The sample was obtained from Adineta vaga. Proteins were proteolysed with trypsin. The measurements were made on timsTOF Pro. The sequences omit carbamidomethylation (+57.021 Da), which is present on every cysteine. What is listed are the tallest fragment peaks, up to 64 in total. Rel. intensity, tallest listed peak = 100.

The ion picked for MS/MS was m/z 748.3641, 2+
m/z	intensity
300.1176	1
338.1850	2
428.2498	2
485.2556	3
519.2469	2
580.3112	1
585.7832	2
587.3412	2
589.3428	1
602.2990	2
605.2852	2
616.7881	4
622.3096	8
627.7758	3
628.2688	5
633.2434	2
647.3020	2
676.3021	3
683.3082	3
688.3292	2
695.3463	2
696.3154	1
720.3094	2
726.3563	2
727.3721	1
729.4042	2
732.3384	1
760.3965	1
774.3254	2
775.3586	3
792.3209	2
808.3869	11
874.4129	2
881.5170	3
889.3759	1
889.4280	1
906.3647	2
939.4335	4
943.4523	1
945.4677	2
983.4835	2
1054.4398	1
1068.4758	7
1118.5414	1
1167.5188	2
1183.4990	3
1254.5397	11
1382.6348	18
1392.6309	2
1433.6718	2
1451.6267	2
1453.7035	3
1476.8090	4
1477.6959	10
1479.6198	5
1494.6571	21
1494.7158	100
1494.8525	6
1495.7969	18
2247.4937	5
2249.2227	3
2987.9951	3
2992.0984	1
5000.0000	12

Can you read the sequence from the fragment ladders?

The precursor at m/z 748.3641, charge 2+, has a neutral mass of 1494.714 Da.

The y ladder begins at 19.018 (water plus a proton) and is read from the C-terminus:
y2 338.1850: +319.1672 = possibly R + Y
y3 485.2556: +147.0706 = F
y4 622.3096: +137.0540 = H
y5 808.3869: +186.0773 = W
y6 939.4335: +131.0466 = M
y7 1068.4758: +129.0423 = E
y8 1183.4990: +115.0232 = D
y9 1254.5397: +71.0407 = A
y10 1382.6348: +128.0951 = K
The last y ion falls 113.09 short of MH+, which corresponds to L/I

b series (read from the N-terminus; start 1.007, a proton):
b? 428.2498: +427.2425 = an unread stretch
b? 688.3292: +260.0794 = possibly E + M
b? 874.4129: +186.0837 = W

So far the sequence reads LKADEMWHF[319.1672 Da], with masses in place of the unread parts. Mass does not tell L from I, so L stands for either.

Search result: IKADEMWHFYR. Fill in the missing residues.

319.1672 = YR (calculated 319.164)
The whole peptide comes to 1494.708 Da, against 1494.714 measured.

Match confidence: 99%
Peak labels:
- 338.1850: y2
- 428.2498: b4
- 485.2556: y3
- 605.2852: y4-NH3
- 622.3096: y4
- 627.7758: y9++
- 683.3082: y10-NH3++
- 688.3292: b6
- 808.3869: y5
- 874.4129: b7
- 939.4335: y6
- 1068.4758: y7
- 1183.4990: y8
- 1254.5397: y9
- 1382.6348: y10